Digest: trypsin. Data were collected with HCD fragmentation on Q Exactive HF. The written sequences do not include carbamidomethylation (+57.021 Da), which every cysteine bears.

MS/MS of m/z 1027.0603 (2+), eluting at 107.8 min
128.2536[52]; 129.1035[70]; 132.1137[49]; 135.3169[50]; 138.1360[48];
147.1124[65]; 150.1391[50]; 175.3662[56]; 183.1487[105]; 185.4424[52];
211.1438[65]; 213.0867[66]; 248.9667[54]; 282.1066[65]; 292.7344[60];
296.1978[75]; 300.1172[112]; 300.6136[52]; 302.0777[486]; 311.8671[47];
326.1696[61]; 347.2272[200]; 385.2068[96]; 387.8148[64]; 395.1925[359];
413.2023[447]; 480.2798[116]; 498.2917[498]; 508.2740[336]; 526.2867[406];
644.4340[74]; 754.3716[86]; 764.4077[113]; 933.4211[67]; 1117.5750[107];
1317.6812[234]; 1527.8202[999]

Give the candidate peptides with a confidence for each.
LPDSLPISLDDQDIAISLK
Est. probability: 0.99

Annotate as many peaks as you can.
147.1124 → y1
347.2272 → y3
644.4340 → y6
1117.5750 → y10
1317.6812 → y12
1527.8202 → y14
764.4077 → y14(2+)
211.1438 → b2
326.1696 → b3
413.2023 → b4
526.2867 → b5
129.1035 → y1-H2O
395.1925 → b4-H2O
508.2740 → b5-H2O
183.1487 → a2
385.2068 → a4
498.2917 → a5
213.0867 → internal-PD
282.1066 → internal-PDS-H2O
300.1172 → internal-PDS

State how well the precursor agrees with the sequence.
Calculated m/z: 1027.0568; error: +3.4 ppm.

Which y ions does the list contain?
y1, y3, y6, y10, y12 and y14.

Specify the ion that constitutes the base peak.
You are looking at y14 at m/z 1527.8202, which corresponds to the last 14 residues (PISLDDQDIAISLK), charge 1+.